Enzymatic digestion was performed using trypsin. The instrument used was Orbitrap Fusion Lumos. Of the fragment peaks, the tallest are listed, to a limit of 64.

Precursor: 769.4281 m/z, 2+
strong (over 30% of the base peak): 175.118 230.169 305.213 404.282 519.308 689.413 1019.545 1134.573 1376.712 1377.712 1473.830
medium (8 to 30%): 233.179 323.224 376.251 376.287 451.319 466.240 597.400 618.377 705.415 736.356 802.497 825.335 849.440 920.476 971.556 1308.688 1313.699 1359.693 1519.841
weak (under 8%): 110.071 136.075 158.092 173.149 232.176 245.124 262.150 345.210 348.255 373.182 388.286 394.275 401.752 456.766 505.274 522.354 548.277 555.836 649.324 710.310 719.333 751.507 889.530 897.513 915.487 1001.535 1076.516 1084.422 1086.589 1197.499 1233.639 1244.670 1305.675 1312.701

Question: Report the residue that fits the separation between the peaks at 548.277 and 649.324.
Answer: The gap amounts to 101.047; the matching residue is threonine (T) at residue mass 101.048.

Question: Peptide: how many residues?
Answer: It contains 12 residues.

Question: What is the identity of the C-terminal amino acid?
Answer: Arginine (R).

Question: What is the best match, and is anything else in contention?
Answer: [TMTpro]-VDVAISTSAQSR
How sure: 99%

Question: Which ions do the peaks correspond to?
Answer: 158.09 -> y1-NH3+, 175.12 -> y1+, 245.12 -> y2-NH3+, 262.15 -> y2+, 305.21 -> cleaved tag, 373.18 -> y3-NH3+, 376.29 -> a1+, 404.28 -> b1+, 519.31 -> b2+, 548.28 -> y5+, 618.38 -> b3+, 649.32 -> y6+, 689.41 -> b4+, 719.33 -> y7-NH3+, 736.36 -> y7+, 802.50 -> b5+, 849.44 -> y8+, 889.53 -> b6+, 920.48 -> y9+, 1001.54 -> y10-H2O+, 1019.55 -> y10+, 1134.57 -> y11+